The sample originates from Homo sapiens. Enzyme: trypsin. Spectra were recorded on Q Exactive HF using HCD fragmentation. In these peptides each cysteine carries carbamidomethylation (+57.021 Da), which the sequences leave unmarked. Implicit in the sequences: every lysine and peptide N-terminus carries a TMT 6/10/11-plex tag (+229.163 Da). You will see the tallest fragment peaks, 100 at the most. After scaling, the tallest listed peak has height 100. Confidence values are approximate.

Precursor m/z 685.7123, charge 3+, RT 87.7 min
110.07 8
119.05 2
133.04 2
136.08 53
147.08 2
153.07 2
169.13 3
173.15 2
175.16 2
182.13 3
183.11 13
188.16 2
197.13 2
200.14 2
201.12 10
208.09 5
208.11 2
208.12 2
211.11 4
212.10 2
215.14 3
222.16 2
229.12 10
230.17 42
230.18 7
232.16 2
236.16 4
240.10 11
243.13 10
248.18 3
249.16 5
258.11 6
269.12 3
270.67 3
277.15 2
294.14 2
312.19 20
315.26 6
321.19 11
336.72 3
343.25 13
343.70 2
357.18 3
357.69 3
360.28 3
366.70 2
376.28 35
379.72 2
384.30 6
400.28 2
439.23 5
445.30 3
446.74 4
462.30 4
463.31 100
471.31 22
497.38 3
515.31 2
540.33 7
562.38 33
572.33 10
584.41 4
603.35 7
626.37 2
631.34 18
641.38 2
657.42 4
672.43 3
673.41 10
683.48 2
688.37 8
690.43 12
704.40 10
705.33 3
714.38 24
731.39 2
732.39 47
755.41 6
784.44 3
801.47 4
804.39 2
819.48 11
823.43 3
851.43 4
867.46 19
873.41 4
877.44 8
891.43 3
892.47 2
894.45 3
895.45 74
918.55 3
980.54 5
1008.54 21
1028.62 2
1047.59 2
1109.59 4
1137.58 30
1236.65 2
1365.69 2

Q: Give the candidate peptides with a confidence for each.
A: LQCTYIEVEQVSK 99%

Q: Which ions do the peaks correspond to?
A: C(cam) immonium at 133.04; Y immonium at 136.08; internal EV-CO at 201.12; internal EV-H2O at 211.11; internal IE-CO at 215.14; internal EV at 229.12; intact tag at 230.17; y2++ at 232.16; internal EQ-H2O at 240.10; internal IE at 243.13; internal YI-CO at 249.16; internal EQ at 258.11; internal YI at 277.15; a1+ at 315.26; y4-H2O++ at 336.72; b1+ at 343.25; internal VEQ at 357.18; y1+ at 376.28; y2-H2O+ at 445.30; y2+ at 463.31; b2+ at 471.31; y3+ at 562.38; y8-NH3++ at 572.33; a3+ at 603.35; b3+ at 631.34; y4-H2O+ at 672.43; y4-NH3+ at 673.41; y4+ at 690.43; a4+ at 704.40; b4-H2O+ at 714.38; b4+ at 732.39; y5-H2O+ at 801.47; y5+ at 819.48; a5+ at 867.46; b5-H2O+ at 877.44; b5+ at 895.45; y6+ at 918.55; a6+ at 980.54; b6+ at 1008.54; y7+ at 1047.59; a7+ at 1109.59; b7+ at 1137.58; b8+ at 1236.65; b9+ at 1365.69

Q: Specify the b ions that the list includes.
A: b1, b2, b3, b4, b5, b6, b7, b8 and b9.

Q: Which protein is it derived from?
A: Secernin-2 (SCRN2, Q96FV2), residues 57 to 69.